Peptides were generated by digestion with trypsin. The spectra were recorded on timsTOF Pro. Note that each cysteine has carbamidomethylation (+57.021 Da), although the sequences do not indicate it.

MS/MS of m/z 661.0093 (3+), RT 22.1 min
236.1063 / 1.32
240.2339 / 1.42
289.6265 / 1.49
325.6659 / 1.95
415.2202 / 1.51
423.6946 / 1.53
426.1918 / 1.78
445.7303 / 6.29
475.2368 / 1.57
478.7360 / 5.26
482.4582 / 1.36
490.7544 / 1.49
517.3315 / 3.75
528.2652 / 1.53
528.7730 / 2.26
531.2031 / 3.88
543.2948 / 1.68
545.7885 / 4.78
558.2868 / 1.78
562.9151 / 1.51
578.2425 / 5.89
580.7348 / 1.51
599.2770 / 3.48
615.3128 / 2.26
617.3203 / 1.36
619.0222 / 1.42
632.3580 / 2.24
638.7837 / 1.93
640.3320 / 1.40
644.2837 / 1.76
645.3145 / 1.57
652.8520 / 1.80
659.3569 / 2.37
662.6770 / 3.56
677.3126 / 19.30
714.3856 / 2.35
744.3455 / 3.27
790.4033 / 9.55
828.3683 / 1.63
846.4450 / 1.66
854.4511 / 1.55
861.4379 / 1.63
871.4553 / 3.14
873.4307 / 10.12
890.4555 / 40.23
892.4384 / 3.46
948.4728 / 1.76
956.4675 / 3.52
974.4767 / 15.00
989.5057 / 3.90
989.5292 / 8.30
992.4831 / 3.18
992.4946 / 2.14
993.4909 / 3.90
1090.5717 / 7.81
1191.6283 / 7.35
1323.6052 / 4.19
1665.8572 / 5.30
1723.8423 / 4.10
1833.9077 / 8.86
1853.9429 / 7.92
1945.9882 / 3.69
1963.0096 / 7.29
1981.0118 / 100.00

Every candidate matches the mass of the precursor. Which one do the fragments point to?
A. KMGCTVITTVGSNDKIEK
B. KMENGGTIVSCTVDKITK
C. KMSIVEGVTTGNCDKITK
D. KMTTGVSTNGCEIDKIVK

KMGCTVITTVGSNDKIEK, choice A.

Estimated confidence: 99%
Fragment matches:
mz,ion
289.6265,b5++
445.7303,y8++
517.3315,y4
545.7885,y10++
578.2425,b5
632.3580,y5
652.8520,y12++
677.3126,b6
790.4033,b7
861.4379,y16++
873.4307,b8-H2O
890.4555,y8
974.4767,b9-H2O
989.5292,y9
992.4946,b9
1090.5717,y10
1191.6283,y11
1981.0118,precursor